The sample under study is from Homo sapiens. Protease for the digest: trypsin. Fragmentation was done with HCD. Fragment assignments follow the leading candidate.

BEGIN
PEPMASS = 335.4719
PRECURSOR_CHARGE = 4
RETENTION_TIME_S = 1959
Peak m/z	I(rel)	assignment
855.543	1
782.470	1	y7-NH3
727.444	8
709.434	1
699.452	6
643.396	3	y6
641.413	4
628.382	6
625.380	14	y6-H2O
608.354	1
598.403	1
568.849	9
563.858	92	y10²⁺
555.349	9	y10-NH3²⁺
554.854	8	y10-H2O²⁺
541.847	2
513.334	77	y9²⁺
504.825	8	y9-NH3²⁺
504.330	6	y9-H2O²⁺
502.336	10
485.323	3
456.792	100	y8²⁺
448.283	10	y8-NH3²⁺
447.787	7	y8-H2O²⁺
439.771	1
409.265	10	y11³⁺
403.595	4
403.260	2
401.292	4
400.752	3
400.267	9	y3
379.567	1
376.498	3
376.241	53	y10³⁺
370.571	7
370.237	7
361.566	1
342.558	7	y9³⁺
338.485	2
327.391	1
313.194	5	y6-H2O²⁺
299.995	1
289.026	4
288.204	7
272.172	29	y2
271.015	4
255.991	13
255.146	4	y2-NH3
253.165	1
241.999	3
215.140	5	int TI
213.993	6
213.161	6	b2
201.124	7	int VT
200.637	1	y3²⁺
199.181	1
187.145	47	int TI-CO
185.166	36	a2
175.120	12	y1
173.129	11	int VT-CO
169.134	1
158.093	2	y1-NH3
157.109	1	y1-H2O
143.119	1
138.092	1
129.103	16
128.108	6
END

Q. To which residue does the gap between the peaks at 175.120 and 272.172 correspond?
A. Peak-to-peak difference 97.052; matches proline (P), residue mass 97.053.

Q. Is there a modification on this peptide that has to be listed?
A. Negative.

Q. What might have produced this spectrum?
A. LVTIIRSGVKPR [99%]

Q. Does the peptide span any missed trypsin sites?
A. 1, namely after R6.

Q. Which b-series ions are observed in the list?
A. b2.

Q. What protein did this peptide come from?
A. Serine/threonine-protein kinase DCLK1 (DCLK1, O15075), residues 187 to 198; it is shared, with other genes numbering 1.